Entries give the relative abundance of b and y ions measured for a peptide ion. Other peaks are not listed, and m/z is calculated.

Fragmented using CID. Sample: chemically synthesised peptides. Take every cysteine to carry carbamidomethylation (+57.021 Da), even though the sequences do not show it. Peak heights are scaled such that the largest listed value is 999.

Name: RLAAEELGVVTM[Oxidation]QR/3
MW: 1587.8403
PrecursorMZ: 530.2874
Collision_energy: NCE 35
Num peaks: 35
171.118 67 b3++
175.119 104 y1
270.192 84 b2
271.158 57 b5++
276.134 129 y4++
303.178 256 y2
325.668 127 y5++
335.680 28 b6++
341.230 130 b3
375.202 110 y6++
392.222 104 b7++
403.713 127 y7++
412.267 31 b4
420.732 180 b8++
450.213 349 y3
460.255 259 y8++
470.267 491 b9++
519.801 999 b10++
524.776 614 y9++
541.309 25 b5
551.261 527 y4
570.325 421 b11++
589.298 52 y10++
643.842 390 b12++
650.329 381 y5
660.335 117 y12++
670.352 181 b6
707.872 157 b13++
716.877 42 y13++
749.397 52 y6
783.436 132 b7
806.419 84 y7
840.457 169 b8
939.526 175 b9
1038.594 52 b10

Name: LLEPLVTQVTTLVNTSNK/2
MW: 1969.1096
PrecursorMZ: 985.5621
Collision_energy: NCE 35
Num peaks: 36
348.188 24 y3
356.218 17 b3
449.235 33 y4
453.271 7 b4
489.267 2 y9++
563.278 192 y5
566.355 40 b5
602.830 7 y11++
662.347 171 y6
665.423 167 b6
702.888 5 y13++
759.430 4 y14++
766.471 38 b7
775.431 115 y7
807.957 999 y15++
872.478 213 y16++
876.479 132 y8
894.529 96 b8
929.020 16 y17++
977.526 192 y9
993.598 19 b9
1076.595 185 y10
1094.646 57 b10
1195.693 52 b11
1204.653 116 y11
1305.701 387 y12
1308.777 82 b12
1404.769 85 y13
1407.846 112 b13
1517.853 9 y14
1521.889 18 b14
1614.906 147 y15
1622.936 19 b15
1709.968 7 b16
1743.949 10 y16
1824.011 4 b17

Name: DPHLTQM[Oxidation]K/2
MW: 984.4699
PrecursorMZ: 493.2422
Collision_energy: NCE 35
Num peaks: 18
147.113 9 y1
213.087 8 b2
232.119 1 b4++
262.131 4 y4++
318.673 2 y5++
350.146 53 b3
387.202 534 y6++
420.189 7 b7++
422.207 227 y3
435.729 999 y7++
463.230 58 b4
523.254 25 y4
564.278 15 b5
636.339 27 y5
692.336 4 b6
773.397 24 y6
839.372 19 b7
870.450 1 y7

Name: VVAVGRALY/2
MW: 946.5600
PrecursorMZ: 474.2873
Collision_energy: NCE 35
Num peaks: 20
182.081 166 y1
199.144 344 b2
270.181 182 b3
295.165 23 y2
327.208 14 b7++
339.700 6 y6++
366.202 11 y3
369.250 308 b4
375.219 144 y7++
383.750 158 b8++
424.753 15 y8++
426.271 13 b5
522.303 21 y4
579.325 444 y5
582.372 23 b6
653.409 48 b7
678.393 210 y6
749.430 999 y7
766.493 384 b8
848.499 14 y8

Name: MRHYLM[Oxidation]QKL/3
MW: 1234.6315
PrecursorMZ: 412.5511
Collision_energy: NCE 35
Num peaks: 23
132.102 226 y1
213.108 144 b3++
260.197 133 y2
268.149 45 y4++
288.149 218 b2
294.639 360 b4++
324.691 163 y5++
351.181 764 b5++
388.255 195 y3
406.223 867 y6++
425.208 999 b3
474.752 222 y7++
488.728 500 b7++
535.291 786 y4
552.776 959 b8++
552.803 959 y8++
588.271 414 b4
648.375 242 y5
701.355 167 b5
811.438 35 y6
848.391 69 b6
948.497 5 y7
976.449 56 b7

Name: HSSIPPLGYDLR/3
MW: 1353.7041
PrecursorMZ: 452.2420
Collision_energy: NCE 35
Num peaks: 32
175.119 10 y1
202.119 2 y3++
213.111 2 b4++
225.098 8 b2
261.637 473 b5++
283.650 50 y4++
288.203 126 y2
310.164 999 b6++
312.130 105 b3
312.161 105 y5++
366.706 782 b7++
368.703 4 y6++
395.216 259 b8++
403.230 93 y3
417.229 66 y7++
425.214 477 b4
465.756 381 y8++
476.748 60 b9++
522.267 136 b5
522.298 136 y9++
534.261 30 b10++
566.293 213 y4
590.803 9 b11++
609.330 2 y11++
619.320 4 b6
623.315 910 y5
732.404 67 b7
736.399 144 y6
789.425 47 b8
833.452 99 y7
930.504 1 y8
1067.516 1 b10

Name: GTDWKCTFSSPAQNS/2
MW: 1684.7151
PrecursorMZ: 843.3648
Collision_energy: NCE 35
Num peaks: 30
274.103 17 b3
348.151 60 y3
419.188 26 y4
425.182 6 b7++
460.183 100 b4
516.241 999 y5
542.232 18 b9++
588.278 66 b5
603.273 543 y6
634.274 18 b11++
669.793 42 b12++
690.305 346 y7
706.817 287 y12++
733.822 287 b13++
748.308 109 b6
764.330 124 y13++
790.844 571 b14++
837.374 2 y8
849.356 27 b7
938.421 69 y9
996.424 578 b8
1083.456 501 b9
1098.452 203 y10
1170.488 955 b10
1226.547 123 y11
1267.541 26 b11
1338.578 144 b12
1412.626 11 y12
1466.637 104 b13
1527.653 4 y13

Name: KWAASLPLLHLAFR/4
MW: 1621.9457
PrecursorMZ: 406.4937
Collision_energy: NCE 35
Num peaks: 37
158.094 1 b2++
175.119 1 y1
197.116 1 y3++
215.127 1 y5+++
253.658 2 y4++
272.648 17 b5++
290.517 1 y7+++
315.182 67 b2
322.187 4 y2
322.868 517 y8+++
329.190 59 b6++
360.562 20 y9+++
373.222 1 b10+++
378.729 21 y6++
386.219 2 b3
393.224 1 y3
413.252 1 y11+++
434.258 4 b8++
434.596 4 b12+++
435.271 24 y7++
436.931 1 y12+++
457.256 8 b4
483.798 999 y8++
490.800 1 b9++
498.958 3 y13+++
506.309 1 y4
540.340 12 y9++
544.288 86 b5
559.329 1 b10++
583.856 7 y10++
615.872 1 b11++
619.374 1 y11++
643.367 1 y5
651.390 1 b12++
654.893 1 y12++
657.372 95 b6
756.452 1 y6

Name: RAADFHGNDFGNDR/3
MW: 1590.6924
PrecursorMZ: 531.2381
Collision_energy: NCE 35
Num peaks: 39
150.095 1 b3++
175.119 48 y1
228.146 3 b2
231.109 1 y4++
281.143 1 b5++
290.146 7 y2
299.183 9 b3
304.643 2 y5++
349.672 199 b6++
362.156 1 y6++
378.183 112 b7++
404.189 13 y3
414.210 999 b4
419.178 1 y7++
435.204 82 b8++
447.689 3 y8++
461.210 111 y4
492.718 251 b9++
516.218 130 y9++
561.278 276 b5
566.252 46 b10++
589.752 541 y10++
594.763 26 b11++
608.279 286 y5
647.266 5 y11++
651.784 20 b12++
682.784 5 y12++
698.337 48 b6
709.298 222 b13++
718.303 30 y13++
723.306 97 y6
755.358 7 b7
837.349 87 y7
869.401 2 b8
894.370 377 y8
984.428 6 b9
1031.429 3 y9
1178.497 1 y10
1364.561 1 y12

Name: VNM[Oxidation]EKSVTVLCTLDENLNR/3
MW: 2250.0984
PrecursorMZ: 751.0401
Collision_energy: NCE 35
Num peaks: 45
214.119 7 b2
289.162 251 y2
323.169 43 y5++
353.165 43 b6++
361.154 56 b3
402.246 213 y3
437.225 14 y7++
453.223 56 b8++
487.749 150 y8++
490.197 138 b4
502.758 252 b9++
516.289 475 y4
559.300 712 b10++
567.764 270 y9++
618.292 118 b5
624.306 212 y10++
639.315 365 b11++
645.331 435 y5
689.839 400 b12++
705.324 108 b6
724.364 398 y12++
746.381 24 b13++
760.358 999 y6
803.894 364 b14++
804.392 390 b7
817.414 104 y14++
868.416 323 b15++
873.442 457 y7
881.462 62 y15++
905.440 215 b8
925.437 242 b16++
974.490 532 y8
981.979 765 b17++
1004.508 446 b9
1019.501 62 y17++
1039.001 178 b18++
1076.522 45 y18++
1117.592 407 b10
1134.521 303 y9
1247.605 77 y10
1277.623 70 b11
1346.673 52 y11
1378.671 11 b12
1447.721 10 y12
1491.755 4 b13

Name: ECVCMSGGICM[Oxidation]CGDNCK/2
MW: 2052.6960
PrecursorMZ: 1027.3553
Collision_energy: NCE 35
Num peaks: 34
307.143 80 y2
389.149 13 b3
421.186 92 y3
536.213 92 y4
549.180 49 b4
587.211 42 y9++
593.235 365 y5
615.722 13 y10++
680.220 76 b5
687.749 31 y12++
753.265 569 y6
753.269 569 y13++
767.252 108 b6
824.274 86 b7
833.284 468 y14++
881.295 102 b8
882.819 390 y15++
900.301 293 y7
962.834 72 y16++
994.379 340 b9
1060.332 999 y8
1154.410 82 b10
1173.416 224 y9
1230.437 341 y10
1287.458 764 y11
1301.445 113 b11
1374.490 885 y12
1461.476 124 b12
1505.531 306 y13
1518.497 74 b13
1665.562 310 y14
1747.567 72 b15
1764.630 76 y15
1907.598 21 b16

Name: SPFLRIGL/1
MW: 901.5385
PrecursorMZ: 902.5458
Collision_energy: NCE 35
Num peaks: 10
302.207 20 y3
332.160 233 b3
445.245 243 b4
458.309 98 y4
571.393 245 y5
601.346 999 b5
714.430 222 b6
718.461 383 y6
771.451 524 b7
815.514 112 y7

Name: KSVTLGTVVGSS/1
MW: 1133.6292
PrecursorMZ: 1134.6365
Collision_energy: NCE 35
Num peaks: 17
315.203 1 b3
349.172 4 y4
416.250 9 b4
448.240 6 y5
529.334 128 b5
549.288 3 y6
586.356 59 b6
606.309 13 y7
687.404 110 b7
719.393 40 y8
786.472 659 b8
820.441 44 y9
885.540 999 b9
919.509 16 y10
942.562 284 b10
1006.542 19 y11
1029.594 648 b11